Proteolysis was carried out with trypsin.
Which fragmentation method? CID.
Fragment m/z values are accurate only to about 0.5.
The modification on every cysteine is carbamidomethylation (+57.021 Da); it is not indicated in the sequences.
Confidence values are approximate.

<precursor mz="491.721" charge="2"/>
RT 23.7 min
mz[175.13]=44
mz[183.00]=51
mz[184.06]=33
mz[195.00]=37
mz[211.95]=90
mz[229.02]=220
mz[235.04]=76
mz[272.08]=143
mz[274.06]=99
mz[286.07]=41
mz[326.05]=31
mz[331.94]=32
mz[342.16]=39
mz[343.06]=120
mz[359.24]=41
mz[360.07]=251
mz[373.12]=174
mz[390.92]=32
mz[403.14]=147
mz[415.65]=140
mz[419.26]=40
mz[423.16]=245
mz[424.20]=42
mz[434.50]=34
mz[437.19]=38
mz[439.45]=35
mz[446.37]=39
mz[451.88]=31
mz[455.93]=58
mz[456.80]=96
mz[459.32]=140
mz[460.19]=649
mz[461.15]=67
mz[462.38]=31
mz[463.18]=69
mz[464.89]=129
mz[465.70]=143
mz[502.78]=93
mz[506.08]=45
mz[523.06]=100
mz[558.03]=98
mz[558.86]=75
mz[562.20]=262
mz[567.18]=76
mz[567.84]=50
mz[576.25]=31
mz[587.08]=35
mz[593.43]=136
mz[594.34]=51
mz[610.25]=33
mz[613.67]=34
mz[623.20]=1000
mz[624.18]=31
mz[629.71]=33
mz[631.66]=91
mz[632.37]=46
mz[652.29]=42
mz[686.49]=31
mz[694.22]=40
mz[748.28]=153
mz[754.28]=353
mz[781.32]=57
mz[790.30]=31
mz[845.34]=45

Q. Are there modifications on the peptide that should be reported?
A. No, nothing to report.

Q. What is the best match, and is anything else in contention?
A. NNMYSTPR - very high

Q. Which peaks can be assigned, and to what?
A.
  175.13 y1 +R
  272.08 y2 +P
  373.12 y3 +T
  460.19 y4 +S
  623.20 y5 +Y
  754.28 y6 +M
  229.02 b2 +NN
  360.07 b3 +M
  523.06 b4 +Y
  610.25 b5 +S
  211.95 b2-NH3
  343.06 b3-NH3
  506.08 b4-NH3
  694.22 b6-NH3
  790.30 b7-H2O
  461.15 y4 13C
  624.18 y5 13C

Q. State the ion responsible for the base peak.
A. The ion at m/z 623.20 is y5, corresponding to the last 5 residues (YSTPR), charge 1+.

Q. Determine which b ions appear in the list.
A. b2, b3, b4 and b5.

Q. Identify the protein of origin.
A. Glutamate receptor ionotropic, NMDA 2A (Grin2a, P35436, Mus musculus), residues 1436 to 1443.

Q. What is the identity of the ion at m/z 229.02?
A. m/z 229.02 = b2; the first 2 residues (NN), charge 1+.